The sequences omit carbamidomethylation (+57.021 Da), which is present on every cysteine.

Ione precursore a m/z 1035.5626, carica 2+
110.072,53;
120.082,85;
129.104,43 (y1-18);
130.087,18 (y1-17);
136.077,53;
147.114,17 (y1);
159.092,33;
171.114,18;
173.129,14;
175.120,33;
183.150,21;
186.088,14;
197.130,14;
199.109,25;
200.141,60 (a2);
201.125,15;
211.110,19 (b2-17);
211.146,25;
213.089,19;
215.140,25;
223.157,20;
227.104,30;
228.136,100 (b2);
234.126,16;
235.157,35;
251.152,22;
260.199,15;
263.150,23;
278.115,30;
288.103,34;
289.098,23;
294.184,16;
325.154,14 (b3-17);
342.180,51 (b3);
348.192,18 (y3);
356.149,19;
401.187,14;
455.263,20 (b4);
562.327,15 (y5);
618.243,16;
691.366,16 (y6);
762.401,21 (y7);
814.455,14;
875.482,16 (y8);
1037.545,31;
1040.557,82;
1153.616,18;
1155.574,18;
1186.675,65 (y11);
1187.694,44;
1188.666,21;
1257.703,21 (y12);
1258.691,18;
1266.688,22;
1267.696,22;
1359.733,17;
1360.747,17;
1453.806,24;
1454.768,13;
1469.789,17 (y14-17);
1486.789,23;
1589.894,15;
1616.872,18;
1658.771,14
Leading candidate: NLNLEQTAPTLIAETLSNK
Confidence: 99%
Next best: none in contention
Mods: none; Calculated monoisotopic mass: 2069.1004 Da; Precursor mass error: +4.9 ppm; Bond coverage: 11 of 18; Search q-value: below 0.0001; From protein: Small ribosomal subunit protein mS29 (CAALFM_C602370CA, A0A1D8PPW1); Residues: 84-102; Protein's organism: Candida albicans

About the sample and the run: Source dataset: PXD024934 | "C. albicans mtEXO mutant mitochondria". The sample is from Candida albicans. The sample: material: isolated mitochondria; extract: FASP trypsin digest. Enzymatic digestion was performed using trypsin. Instrument: LTQ Orbitrap Elite, HCD.